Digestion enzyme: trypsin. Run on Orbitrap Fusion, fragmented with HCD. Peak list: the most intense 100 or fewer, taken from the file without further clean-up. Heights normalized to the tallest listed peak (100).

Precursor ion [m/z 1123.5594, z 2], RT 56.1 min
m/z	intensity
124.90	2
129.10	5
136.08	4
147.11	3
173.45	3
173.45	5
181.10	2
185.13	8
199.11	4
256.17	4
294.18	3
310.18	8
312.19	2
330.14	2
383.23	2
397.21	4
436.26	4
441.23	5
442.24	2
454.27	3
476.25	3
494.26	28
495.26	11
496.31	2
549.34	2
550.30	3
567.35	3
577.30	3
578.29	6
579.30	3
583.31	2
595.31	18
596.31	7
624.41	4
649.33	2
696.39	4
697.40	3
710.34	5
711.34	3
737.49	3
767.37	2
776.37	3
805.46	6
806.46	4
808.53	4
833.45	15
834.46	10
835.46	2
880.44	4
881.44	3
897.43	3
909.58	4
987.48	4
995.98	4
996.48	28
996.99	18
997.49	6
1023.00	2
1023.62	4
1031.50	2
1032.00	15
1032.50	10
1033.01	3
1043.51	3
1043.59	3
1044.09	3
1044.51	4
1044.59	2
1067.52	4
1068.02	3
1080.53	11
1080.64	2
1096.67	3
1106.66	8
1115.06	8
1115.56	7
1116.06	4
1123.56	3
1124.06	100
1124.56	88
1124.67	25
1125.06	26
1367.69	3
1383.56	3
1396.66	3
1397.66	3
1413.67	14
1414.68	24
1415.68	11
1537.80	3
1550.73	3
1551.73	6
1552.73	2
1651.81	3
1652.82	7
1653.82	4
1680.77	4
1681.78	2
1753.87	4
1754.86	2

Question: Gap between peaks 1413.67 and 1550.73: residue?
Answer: Gap of 137.06 observed, consistent with residue mass 137.06 for histidine (H).

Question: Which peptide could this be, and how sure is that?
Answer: IAAPTIEHPC[Carbamidomethyl]LYGIDTPSYK
Match probability: 0.99

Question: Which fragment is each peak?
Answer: y1-18 at 129.10, Imm-Y at 136.08, y1 at 147.11, PT-18 internal at 181.10, b2 at 185.13, PT internal at 199.11, b3 at 256.17, PTI-18 internal at 294.18, y2 at 310.18, PTI internal at 312.19, APTI internal at 383.23, y3 at 397.21, b5-18 at 436.26, PTIE internal at 441.23, PTIE internal M+1 at 442.24, b5 at 454.27, y4-18 at 476.25, y4 at 494.26, y4 M+1 at 495.26, b6-18 at 549.34, b6 at 567.35, y5-18 at 577.30, PTIEH internal at 578.29, PTIEH internal M+1 at 579.30, y5 at 595.31, y5 M+1 at 596.31, b7 at 696.39, b7 M+1 at 697.40, y6 at 710.34, y6 M+1 at 711.34, a8 at 805.46, a8 M+1 at 806.46, b8 at 833.45, b8 M+1 at 834.46, b8 M+2 at 835.46, y8 at 880.44, y8 M+1 at 881.44, y17-17^2 at 987.48, y17^2 at 995.98, y18^2 at 1031.50, y9 at 1043.51, parent-17^2 at 1115.06, parent-17^2 M+1 at 1115.56, parent-17^2 M+2 at 1116.06, parent^2 at 1123.56, y12 at 1413.67, y12 M+1 at 1414.68, y12 M+2 at 1415.68, y13 at 1550.73, b15 at 1651.81

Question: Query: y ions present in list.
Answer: y1, y2, y3, y4, y5, y6, y8, y9, y12, y13, y17 and y18.

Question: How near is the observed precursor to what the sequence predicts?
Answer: Calculated m/z 1123.5617 implies an error of -2.1 ppm.